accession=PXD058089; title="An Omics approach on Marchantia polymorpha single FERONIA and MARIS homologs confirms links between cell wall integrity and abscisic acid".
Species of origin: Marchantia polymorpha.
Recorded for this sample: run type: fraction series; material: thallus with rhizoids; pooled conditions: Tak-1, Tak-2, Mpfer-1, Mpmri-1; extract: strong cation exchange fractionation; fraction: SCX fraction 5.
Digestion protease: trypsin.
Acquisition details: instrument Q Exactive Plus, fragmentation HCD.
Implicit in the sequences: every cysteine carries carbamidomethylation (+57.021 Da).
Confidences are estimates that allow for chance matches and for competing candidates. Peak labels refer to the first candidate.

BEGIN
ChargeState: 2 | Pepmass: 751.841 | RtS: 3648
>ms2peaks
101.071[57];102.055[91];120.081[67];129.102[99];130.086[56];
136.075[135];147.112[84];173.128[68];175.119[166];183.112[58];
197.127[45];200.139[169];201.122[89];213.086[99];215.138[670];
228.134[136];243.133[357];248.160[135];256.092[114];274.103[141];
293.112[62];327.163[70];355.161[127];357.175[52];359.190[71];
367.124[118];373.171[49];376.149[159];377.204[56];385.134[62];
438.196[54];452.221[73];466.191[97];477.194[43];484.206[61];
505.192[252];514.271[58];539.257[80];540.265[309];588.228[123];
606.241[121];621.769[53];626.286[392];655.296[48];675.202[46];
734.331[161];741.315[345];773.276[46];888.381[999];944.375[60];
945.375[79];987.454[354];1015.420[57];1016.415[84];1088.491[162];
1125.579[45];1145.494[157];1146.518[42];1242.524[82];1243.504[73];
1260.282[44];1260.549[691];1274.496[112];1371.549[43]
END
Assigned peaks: 175.119 -> y1 +R, 452.221 -> y3 +YN, 539.257 -> y4 +S, 626.286 -> y5 +S, 741.315 -> y6 +D, 888.381 -> y7 +F, 987.454 -> y8 +V, 1088.491 -> y9 +T, 1260.549 -> y11 +N[+0.9840]G, 243.133 -> b2 +LE, 1242.524 -> y11-H2O, 1243.504 -> y11-NH3, 621.769 -> y11-H2O^2, 215.138 -> a2, 173.128 -> TV-CO internal, 183.112 -> TV-H2O internal, 201.122 -> TV internal, 256.092 -> N[+0.9840]GT-H2O internal, 274.103 -> N[+0.9840]GT internal, 373.171 -> N[+0.9840]GTV internal, 102.055 -> imm E, 120.081 -> imm F, 136.075 -> imm Y
Possible peptides: {"LEN[+0.9840]GTVFDSSYNR": 0.35}
Measured neutral mass: 1501.667 Da